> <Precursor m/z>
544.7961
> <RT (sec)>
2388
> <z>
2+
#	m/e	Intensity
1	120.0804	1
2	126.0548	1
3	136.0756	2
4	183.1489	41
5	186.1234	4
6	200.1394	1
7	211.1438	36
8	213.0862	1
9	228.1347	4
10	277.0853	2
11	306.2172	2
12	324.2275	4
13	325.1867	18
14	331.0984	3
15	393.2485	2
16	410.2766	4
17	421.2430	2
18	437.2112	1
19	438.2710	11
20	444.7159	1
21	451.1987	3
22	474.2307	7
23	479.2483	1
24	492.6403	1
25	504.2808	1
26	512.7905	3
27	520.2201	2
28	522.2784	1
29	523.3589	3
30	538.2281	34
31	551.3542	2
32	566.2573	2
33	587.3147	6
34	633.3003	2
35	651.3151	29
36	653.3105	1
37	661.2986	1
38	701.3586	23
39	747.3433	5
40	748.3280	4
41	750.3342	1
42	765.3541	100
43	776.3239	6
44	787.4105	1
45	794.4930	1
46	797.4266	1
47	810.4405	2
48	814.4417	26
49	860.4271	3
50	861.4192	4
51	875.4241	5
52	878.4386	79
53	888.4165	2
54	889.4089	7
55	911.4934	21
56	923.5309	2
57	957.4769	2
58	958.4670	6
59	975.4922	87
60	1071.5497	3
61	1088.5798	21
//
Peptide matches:
- LPLNISREM[Oxidation]	99%
Chemical formula: C46H81N13O15S; Precursor error: +7.4 ppm; Share of listed intensity explained: 92%; Cleavages seen: 8 of 8; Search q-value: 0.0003; Observed mass: 1087.578 Da; Order not shown by the fragments: none
Ions assigned:
y3 451.1987
y4 538.2281
y5 651.3151
y6 765.3541
y7 878.4386
y8 975.4922
b2 211.1438
b3 324.2275
b4 438.2710
b5 551.3542
b7 794.4930
b8 923.5309
y2-H2O 277.0853
y4-CH4SO 474.2307
y4-H2O 520.2201
y5-CH4SO 587.3147
y5-H2O 633.3003
y6-CH4SO 701.3586
y6-H2O 747.3433
y6-NH3 748.3280
y7-CH4SO 814.4417
y7-H2O 860.4271
y7-NH3 861.4192
y8-CH4SO 911.4934
y8-H2O 957.4769
y8-NH3 958.4670
y8-H2O^2 479.2483
b3-H2O 306.2172
b4-NH3 421.2430
a2 183.1489
a4 410.2766
a5 523.3589
parent-CH4SO^2 512.7905
parent 1088.5798
LN-CO internal 200.1394
LN internal 228.1347
PLN internal 325.1867

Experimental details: Sample from Homo sapiens. Sample details: strain: C1R.B*35:01; material: B-lymphoblastoid cells; genotype: transfected with HLA-B*35:01; treatment: uninfected; extract: HLA class I peptides immunopurified with W6/32 antibody; fraction: pool 1. Digestion protocol: none (no protease). Instrument for these spectra: Q Exactive.